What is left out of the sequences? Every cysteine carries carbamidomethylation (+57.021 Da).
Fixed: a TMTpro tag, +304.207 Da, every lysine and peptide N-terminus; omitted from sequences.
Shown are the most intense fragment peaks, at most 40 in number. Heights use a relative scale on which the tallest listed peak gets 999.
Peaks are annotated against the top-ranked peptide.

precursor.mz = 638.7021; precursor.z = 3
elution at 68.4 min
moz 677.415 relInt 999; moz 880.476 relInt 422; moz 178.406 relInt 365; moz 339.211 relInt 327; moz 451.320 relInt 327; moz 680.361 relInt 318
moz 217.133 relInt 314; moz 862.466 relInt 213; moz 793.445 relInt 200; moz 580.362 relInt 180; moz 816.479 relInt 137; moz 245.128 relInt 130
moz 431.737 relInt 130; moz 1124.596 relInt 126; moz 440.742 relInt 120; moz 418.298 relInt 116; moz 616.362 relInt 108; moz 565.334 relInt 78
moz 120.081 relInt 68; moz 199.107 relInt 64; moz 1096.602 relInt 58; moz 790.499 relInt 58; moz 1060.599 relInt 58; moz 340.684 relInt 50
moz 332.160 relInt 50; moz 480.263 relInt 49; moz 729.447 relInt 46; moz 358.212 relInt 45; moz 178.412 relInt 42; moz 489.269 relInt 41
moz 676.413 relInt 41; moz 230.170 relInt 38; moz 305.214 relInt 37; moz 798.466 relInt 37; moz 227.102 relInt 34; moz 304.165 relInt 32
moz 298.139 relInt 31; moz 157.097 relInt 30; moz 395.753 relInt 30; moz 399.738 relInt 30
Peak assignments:
120.081 imm. F
199.107 int(PE-CO)
217.133 int(PF-CO)
227.102 int(PE)
245.128 int(PF)
305.214 whole tag
332.160 int(SPF)
339.211 y3++
358.212 int(PFL)
395.753 y4++
418.298 b1+
451.320 y1+
565.334 b2+
580.362 y2+
616.362 b3-CH4SO+
677.415 y3+
680.361 b3+
729.447 b4-CH4SO+
790.499 y4+
793.445 b4+
816.479 b5-CH4SO+
862.466 b5-H2O+
880.476 b5+
1060.599 b7-CH4SO+
1096.602 a7+
1124.596 b7+
Peptide: LM(ox)DISPFLPEK 99%
Modified residues: oxidation on M2 | Molecular formula: C76[13C]14H146N14[15N]4O24S | Monoisotopic mass: 1913.0829 Da | Precursor mass error: +0.8 ppm | Intensity explained: 81% | Backbone bonds with an ion: 9 of 10 | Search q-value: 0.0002 | Taxon: Homo sapiens | Measured neutral mass: 1913.084 Da

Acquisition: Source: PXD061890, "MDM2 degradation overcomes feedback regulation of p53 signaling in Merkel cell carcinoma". This one is from Homo sapiens. Proteins were cut into peptides with trypsin. Note that the data were acquired on Orbitrap Fusion Lumos with HCD fragmentation.